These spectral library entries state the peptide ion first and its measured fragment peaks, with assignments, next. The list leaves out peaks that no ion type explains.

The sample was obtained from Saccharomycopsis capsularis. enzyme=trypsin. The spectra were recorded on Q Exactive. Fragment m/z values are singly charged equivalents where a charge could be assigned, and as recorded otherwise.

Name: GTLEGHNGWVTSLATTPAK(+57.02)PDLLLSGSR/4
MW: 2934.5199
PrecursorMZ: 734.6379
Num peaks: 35
110.071 4 H immonium
141.102 13 int PA-CO
159.076 3 b(2)
159.091 13 W immonium
161.091 3 int TS-CO
169.096 26 int PA
171.076 4 int TS-H2O
173.127 9 int VT-CO
183.112 4 int VT-H2O
185.128 3 int LA
189.086 4 int TS
201.122 7 int VT
252.131 5 int TPA-H2O
254.150 6 b(3)-H2O
270.144 4 int TPA
354.212 20 int PAK(+57.02)
406.202 11 y(4)
519.286 9 y(5)
567.769 3 b(11)-H2O++
632.367 3 y(6)
745.453 14 y(7)
860.477 4 y(8)
892.486 3 y(17)++
924.427 10 a(9)
943.015 3 y(18)++
952.419 15 b(9)
957.531 94 y(9)
1051.486 13 b(10)
1142.646 14 y(10)
1221.557 6 b(12)-H2O
1310.735 100 y(12)
1411.787 18 y(13)
1512.827 12 y(14)
1565.843 8 y(15)-H2O
1583.872 25 y(15)
Chance of being right: 90%